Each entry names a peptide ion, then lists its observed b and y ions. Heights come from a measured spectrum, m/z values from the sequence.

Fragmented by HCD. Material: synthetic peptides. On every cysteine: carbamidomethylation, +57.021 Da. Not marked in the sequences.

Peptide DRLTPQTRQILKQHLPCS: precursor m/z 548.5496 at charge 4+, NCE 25
106.050 25 y1
266.081 11 y2
356.193 2 b6^2
363.133 52 y3
476.217 7 y4
484.767 3 b8^2
486.267 5 b4
491.761 2 y8^2
548.797 999 b9^2
572.660 30 b14^3
605.339 16 b10^2
610.355 149 b15^3
613.276 3 y5
642.706 14 b16^3
661.881 7 b11^2
696.049 45 b17^3
725.928 3 b12^2

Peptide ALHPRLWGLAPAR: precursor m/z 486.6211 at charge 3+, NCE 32
172.108 11 y3^2
175.119 58 y1
185.128 19 b2
207.627 4 y4^2
246.156 4 y2
288.174 8 b5^2
322.187 75 b3
343.209 49 y3
414.246 42 y4
419.240 15 b4
466.267 30 b8^2
520.312 21 y9^2
522.809 5 b9^2
527.330 14 y5
558.327 7 b10^2
568.838 999 y10^2
575.341 2 b5
584.352 54 y6
637.367 277 y11^2
688.425 3 b6
693.909 15 y12^2
770.431 19 y7
874.505 3 b7
883.515 27 y8
931.526 13 b8
1044.610 3 b9
1115.647 2 b10

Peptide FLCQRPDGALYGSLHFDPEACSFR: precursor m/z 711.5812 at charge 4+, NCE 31
175.119 56 y1
261.160 250 b2
322.187 11 y2
353.179 23 b5^2
409.219 45 y3
421.190 64 b3
433.695 55 y7^2
459.219 17 b7^2
487.729 13 b8^2
523.248 58 b9^2
569.250 65 y4
572.616 15 b15^3
579.790 25 b10^2
600.279 13 y15^3
633.272 250 y10^2
640.287 125 y5
661.322 8 b11^2
689.814 28 y11^2
705.350 50 b5
733.330 28 y12^2
761.841 155 y13^2
765.692 48 y20^3
769.330 25 y6
808.378 184 y21^3
843.372 208 y14^2
858.420 24 b15^2
861.722 999 y22^3
866.383 598 y7
899.416 225 y23^3
917.430 21 b7
935.433 10 y16^2
963.944 46 y17^2
981.409 179 y8
989.467 19 b17^2
1045.488 77 b9
1069.984 34 y19^2
1128.478 219 y9
1158.572 55 b10
1265.537 65 y10

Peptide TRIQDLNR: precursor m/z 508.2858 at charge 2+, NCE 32
175.119 354 y1
258.156 113 b2
289.162 48 y2
307.666 26 b5^2
371.240 38 b3
379.711 22 y6^2
402.246 996 y3
457.762 69 y7^2
517.273 131 y4
614.326 999 b5
645.331 201 y5
727.410 122 b6
758.416 355 y6
841.453 213 b7

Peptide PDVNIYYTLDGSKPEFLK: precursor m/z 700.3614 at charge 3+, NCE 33
147.113 313 y1
213.087 999 b2
260.197 138 y2
312.155 366 b3
407.265 115 y3
426.198 549 b4
453.258 155 y8^2
510.772 105 y9^2
539.282 380 b5
567.314 107 y10^2
617.838 145 y11^2
633.361 579 y5
699.369 188 y12^2
702.346 194 b6
780.901 187 y13^2
837.443 97 y14^2
848.488 57 y7
865.409 46 b7
894.464 87 y15^2
905.509 338 y8
943.999 37 y16^2
966.457 28 b8
1001.512 46 y17^2
1020.536 399 y9
1133.620 149 y10
1234.668 196 y11
1397.731 135 y12
1560.794 79 y13